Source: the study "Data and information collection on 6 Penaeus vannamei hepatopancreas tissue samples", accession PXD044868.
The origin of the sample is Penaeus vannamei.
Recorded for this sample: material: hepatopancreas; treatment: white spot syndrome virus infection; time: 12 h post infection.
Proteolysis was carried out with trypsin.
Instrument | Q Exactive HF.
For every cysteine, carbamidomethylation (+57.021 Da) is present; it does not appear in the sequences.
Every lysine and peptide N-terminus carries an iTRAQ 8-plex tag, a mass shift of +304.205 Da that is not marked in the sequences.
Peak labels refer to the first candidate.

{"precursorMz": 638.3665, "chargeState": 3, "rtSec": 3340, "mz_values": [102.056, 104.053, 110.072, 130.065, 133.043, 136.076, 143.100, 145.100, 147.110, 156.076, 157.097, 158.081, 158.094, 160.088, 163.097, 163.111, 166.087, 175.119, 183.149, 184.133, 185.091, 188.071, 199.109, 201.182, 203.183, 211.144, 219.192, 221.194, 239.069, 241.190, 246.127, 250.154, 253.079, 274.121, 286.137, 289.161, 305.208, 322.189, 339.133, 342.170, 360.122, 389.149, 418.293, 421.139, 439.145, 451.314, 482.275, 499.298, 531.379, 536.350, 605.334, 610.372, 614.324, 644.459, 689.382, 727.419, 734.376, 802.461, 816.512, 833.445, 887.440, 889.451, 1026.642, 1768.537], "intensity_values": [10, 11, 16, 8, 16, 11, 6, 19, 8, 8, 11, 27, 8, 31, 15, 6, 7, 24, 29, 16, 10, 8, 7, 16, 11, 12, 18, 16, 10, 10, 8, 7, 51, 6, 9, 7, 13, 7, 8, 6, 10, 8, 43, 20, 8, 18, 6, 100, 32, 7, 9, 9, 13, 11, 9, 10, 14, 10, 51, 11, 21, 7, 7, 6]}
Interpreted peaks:
133.043 → C(cam) immonium
158.094 → y1-NH3
175.119 → y1
250.154 → y5++
286.137 → internal-LGD
289.161 → y3
389.149 → internal-CLD
418.293 → b1
482.275 → y5-NH3
499.298 → y5
531.379 → b2
614.324 → y6
644.459 → b3
816.512 → b5
887.440 → y8
1026.642 → b7
Best candidate: LLLGDPLCLDPIGGR
Probability correct: 0.99
Elemental formula: C78[13C]7H145N22[15N]O24S | Calculated mass: 1912.0759 Da | Intensity explained: 38% | Backbone bonds with an ion: 9 of 14 | Protein: Uncharacterized protein (C7M84_022540, A0A423U6D9) | Protein positions: 355-369 | Taxon: Penaeus vannamei | Order taken from the database: G4-D5, P6-L7, C8-L9, P11-I12